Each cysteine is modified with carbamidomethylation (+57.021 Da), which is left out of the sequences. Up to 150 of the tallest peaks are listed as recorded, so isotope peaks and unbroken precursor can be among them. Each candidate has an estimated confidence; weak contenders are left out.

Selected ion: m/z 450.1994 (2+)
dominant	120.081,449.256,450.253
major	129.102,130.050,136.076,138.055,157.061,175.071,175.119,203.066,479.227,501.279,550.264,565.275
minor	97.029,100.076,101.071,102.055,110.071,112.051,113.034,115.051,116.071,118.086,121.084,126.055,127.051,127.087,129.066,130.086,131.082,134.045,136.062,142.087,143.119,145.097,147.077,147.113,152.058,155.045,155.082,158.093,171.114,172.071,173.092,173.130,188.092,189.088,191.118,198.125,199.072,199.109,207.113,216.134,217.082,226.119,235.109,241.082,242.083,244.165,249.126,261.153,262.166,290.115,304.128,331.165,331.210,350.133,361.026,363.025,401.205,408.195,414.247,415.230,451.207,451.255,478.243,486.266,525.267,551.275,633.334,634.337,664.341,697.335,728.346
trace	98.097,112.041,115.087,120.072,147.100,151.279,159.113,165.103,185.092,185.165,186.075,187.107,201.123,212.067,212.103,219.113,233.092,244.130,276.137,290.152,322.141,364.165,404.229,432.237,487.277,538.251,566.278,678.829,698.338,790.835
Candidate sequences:
  SDFAAM(ox)NK, high
Formula: C37H58N10O14S | Precursor mass error: -1.4 ppm | Explained intensity: 28%
Assigned peaks: y1 = 147.113; y2 = 261.153; y3 = 408.195; y4 = 479.227; y5 = 550.264; y6 = 697.335; b2 = 203.066; b3 = 350.133; y1-H2O = 129.102; y1-NH3 = 130.086; y2-NH3 = 244.130; y4-CH4SO = 415.230; y5-CH4SO = 486.266; y6-CH4SO = 633.334; a2 = 175.071; a3 = 322.141; AAM(ox) internal = 290.115; FAA internal = 290.152; immonium F = 120.081; immonium F isotope = 121.084; y6-CH4SO isotope = 634.337; y6 isotope = 698.338

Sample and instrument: Peptides were generated by digestion with trypsin. Mass spectrometer: Orbitrap Exploris 240. Fragmentation method: HCD.